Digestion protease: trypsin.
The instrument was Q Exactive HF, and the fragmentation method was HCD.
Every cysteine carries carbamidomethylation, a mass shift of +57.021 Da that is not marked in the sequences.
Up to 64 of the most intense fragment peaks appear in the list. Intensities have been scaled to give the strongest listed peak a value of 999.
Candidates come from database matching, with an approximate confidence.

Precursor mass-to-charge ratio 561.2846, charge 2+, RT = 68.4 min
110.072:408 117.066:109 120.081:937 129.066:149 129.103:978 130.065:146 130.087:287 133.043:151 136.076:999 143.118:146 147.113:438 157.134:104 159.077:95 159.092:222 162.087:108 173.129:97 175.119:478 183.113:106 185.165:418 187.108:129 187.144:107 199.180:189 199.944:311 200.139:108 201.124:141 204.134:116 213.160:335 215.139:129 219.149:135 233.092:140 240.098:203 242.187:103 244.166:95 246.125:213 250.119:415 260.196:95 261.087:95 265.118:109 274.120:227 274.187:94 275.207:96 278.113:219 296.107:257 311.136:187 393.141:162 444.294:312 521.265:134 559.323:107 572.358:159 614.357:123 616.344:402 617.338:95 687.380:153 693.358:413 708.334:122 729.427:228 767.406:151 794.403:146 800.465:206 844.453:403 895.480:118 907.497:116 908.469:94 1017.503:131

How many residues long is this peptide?
It contains 10 residues.

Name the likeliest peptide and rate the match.
1) NYDLGN(deam)GVLR: confident, 98%

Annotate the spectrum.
{"175.119": "y1 +R", "444.294": "y4 +GVL", "559.323": "y5 +N(deam)", "616.344": "y6 +G", "729.427": "y7 +L", "844.453": "y8 +D", "278.113": "b2 +NY", "393.141": "b3 +D", "261.087": "b2-NH3", "250.119": "a2", "136.076": "immonium Y"}

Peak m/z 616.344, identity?
m/z 616.344 represents y6, namely the last 6 residues (GNGVLR), charge 1+.

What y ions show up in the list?
y1, y4, y5, y6, y7 and y8.

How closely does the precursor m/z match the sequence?
Expected m/z 561.2829; deviation +3.0 ppm.

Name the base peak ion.
It is immonium Y at m/z 136.076: the immonium ion of tyrosine.